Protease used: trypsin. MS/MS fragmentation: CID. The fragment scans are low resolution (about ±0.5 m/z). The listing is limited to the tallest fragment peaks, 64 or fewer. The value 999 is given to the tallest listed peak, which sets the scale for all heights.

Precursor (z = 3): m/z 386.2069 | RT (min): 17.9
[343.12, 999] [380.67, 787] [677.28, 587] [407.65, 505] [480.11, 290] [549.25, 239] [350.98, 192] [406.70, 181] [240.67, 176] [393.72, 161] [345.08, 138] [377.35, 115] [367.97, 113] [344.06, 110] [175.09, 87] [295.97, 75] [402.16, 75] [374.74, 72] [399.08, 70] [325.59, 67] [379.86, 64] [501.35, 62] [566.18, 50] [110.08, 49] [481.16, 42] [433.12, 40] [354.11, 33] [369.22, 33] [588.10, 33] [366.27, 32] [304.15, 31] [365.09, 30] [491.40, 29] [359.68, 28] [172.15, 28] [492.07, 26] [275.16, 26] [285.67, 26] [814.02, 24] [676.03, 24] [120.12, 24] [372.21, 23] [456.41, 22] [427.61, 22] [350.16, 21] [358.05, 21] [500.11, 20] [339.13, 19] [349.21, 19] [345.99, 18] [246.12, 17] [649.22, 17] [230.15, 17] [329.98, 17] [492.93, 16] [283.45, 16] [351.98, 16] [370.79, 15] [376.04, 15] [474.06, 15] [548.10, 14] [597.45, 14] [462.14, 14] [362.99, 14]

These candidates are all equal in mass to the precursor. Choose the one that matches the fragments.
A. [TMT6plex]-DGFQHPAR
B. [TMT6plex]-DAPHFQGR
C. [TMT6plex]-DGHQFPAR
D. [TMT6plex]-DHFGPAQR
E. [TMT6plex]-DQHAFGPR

A; [TMT6plex]-DGFQHPAR. b and y ions matched in the spectrum: 15 for A, 7 for B, 11 for C, 6 for D and 5 for E.

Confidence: confident
Fragment annotation:
110.08 → imm. H
120.12 → imm. F
172.15 → y3++
175.09 → y1+
240.67 → y4++
343.12 → y3+
345.08 → b1+
402.16 → b2+
406.70 → y7++
407.65 → b5++
456.41 → b6++
480.11 → y4+
481.16 → y4+ M+1
549.25 → b3+
677.28 → b4+